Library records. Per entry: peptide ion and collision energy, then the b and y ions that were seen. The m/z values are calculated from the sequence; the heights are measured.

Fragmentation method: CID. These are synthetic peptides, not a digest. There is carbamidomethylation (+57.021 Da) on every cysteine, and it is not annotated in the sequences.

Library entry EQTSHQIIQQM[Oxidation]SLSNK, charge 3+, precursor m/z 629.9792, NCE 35
- 258.108; 3 "b2"
- 261.156; 12 "y2"
- 348.173; 57 "y6++"
- 348.188; 57 "y3"
- 356.156; 2 "b6++"
- 412.203; 29 "y7++"
- 412.698; 29 "b7++"
- 446.188; 15 "b4"
- 461.272; 21 "y4"
- 469.241; 25 "b8++"
- 476.232; 69 "y8++"
- 532.774; 100 "y9++"
- 533.270; 100 "b9++"
- 548.304; 50 "y5"
- 583.247; 2 "b5"
- 589.316; 6 "y10++"
- 597.299; 18 "b10++"
- 653.345; 6 "y11++"
- 670.817; 23 "b11++"
- 695.339; 41 "y6"
- 711.306; 3 "b6"
- 714.333; 9 "b12++"
- 721.875; 3 "y12++"
- 765.391; 8 "y13++"
- 770.875; 23 "b13++"
- 814.391; 13 "b14++"
- 815.914; 38 "y14++"
- 823.398; 65 "y7"
- 824.390; 30 "b7"
- 879.944; 1 "y15++"
- 937.474; 17 "b8"
- 951.456; 94 "y8"
- 1064.541; 25 "y9"
- 1065.532; 13 "b9"
- 1177.625; 2 "y10"
- 1193.591; 1 "b10"
- 1340.626; 1 "b11"

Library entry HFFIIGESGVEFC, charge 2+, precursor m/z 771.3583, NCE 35
- 285.135; 4 "b2"
- 326.117; 36 "y2"
- 358.200; 2 "b6++"
- 422.721; 1 "b7++"
- 432.203; 5 "b3"
- 455.159; 19 "y3"
- 466.237; 1 "b8++"
- 544.282; 10 "b10++"
- 545.287; 32 "b4"
- 554.228; 6 "y4"
- 608.803; 14 "b11++"
- 611.249; 19 "y5"
- 658.371; 68 "b5"
- 682.338; 34 "b12++"
- 698.281; 50 "y6"
- 715.393; 9 "b6"
- 827.324; 5 "y7"
- 844.435; 63 "b7"
- 884.345; 60 "y8"
- 931.467; 26 "b8"
- 988.489; 6 "b9"
- 997.430; 42 "y9"
- 1087.557; 100 "b10"
- 1110.514; 8 "y10"
- 1216.600; 91 "b11"
- 1257.582; 2 "y11"
- 1363.668; 60 "b12"
- 1404.650; 1 "y12"

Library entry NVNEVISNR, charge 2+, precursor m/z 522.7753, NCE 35
- 175.119; 2 "y1"
- 214.119; 29 "b2"
- 245.143; 1 "y4++"
- 289.162; 8 "y2"
- 328.162; 4 "b3"
- 359.198; 1 "y6++"
- 376.194; 57 "y3"
- 416.220; 6 "y7++"
- 457.204; 22 "b4"
- 465.754; 8 "y8++"
- 489.278; 56 "y4"
- 556.273; 25 "b5"
- 588.346; 33 "y5"
- 669.357; 27 "b6"
- 717.389; 16 "y6"
- 756.389; 4 "b7"
- 831.432; 100 "y7"
- 870.432; 1 "b8"
- 930.500; 1 "y8"

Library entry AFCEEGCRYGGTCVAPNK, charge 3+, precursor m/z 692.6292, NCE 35
- 215.126; 1 "y4++"
- 219.113; 3 "b2"
- 261.156; 3 "y2"
- 344.676; 2 "y6++"
- 358.208; 22 "y3"
- 379.143; 9 "b3"
- 395.200; 3 "y7++"
- 429.246; 12 "y4"
- 452.221; 2 "y9++"
- 505.695; 6 "b8++"
- 508.186; 5 "b4"
- 528.314; 8 "y5"
- 587.226; 14 "b9++"
- 611.803; 6 "y11++"
- 615.737; 15 "b10++"
- 637.229; 12 "b5"
- 644.248; 8 "b11++"
- 688.345; 1 "y6"
- 694.250; 1 "b6"
- 720.330; 40 "y13++"
- 774.787; 3 "b13++"
- 784.851; 32 "y14++"
- 789.392; 5 "y7"
- 824.321; 17 "b14++"
- 846.414; 12 "y8"
- 849.372; 53 "y15++"
- 854.281; 6 "b7"
- 859.840; 39 "b15++"
- 903.435; 17 "y9"
- 929.387; 100 "y16++"
- 965.387; 4 "b17++"
- 1002.922; 2 "y17++"
- 1010.382; 3 "b8"
- 1066.499; 5 "y10"
- 1173.445; 3 "b9"
- 1222.600; 1 "y11"
- 1230.467; 2 "b10"
- 1287.488; 2 "b11"
- 1388.536; 1 "b12"
- 1548.566; 1 "b13"
- 1718.672; 1 "b15"

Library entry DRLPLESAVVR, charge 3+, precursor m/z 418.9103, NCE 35
- 175.119; 8 "y1"
- 187.132; 2 "y3++"
- 222.650; 2 "y4++"
- 241.640; 24 "b4++"
- 266.166; 43 "y5++"
- 272.135; 2 "b2"
- 274.187; 30 "y2"
- 298.182; 16 "b5++"
- 330.687; 14 "y6++"
- 362.703; 93 "b6++"
- 373.256; 100 "y3"
- 385.219; 17 "b3"
- 387.229; 3 "y7++"
- 406.219; 60 "b7++"
- 441.738; 46 "b8++"
- 444.293; 21 "y4"
- 482.272; 10 "b4"
- 491.272; 28 "b9++"
- 492.298; 4 "y9++"
- 531.325; 51 "y5"
- 540.806; 7 "b10++"
- 570.348; 11 "y10++"
- 595.356; 30 "b5"
- 660.367; 10 "y6"
- 724.399; 22 "b6"
- 773.452; 1 "y7"
- 811.431; 3 "b7"
- 882.468; 3 "b8"
- 981.536; 1 "b9"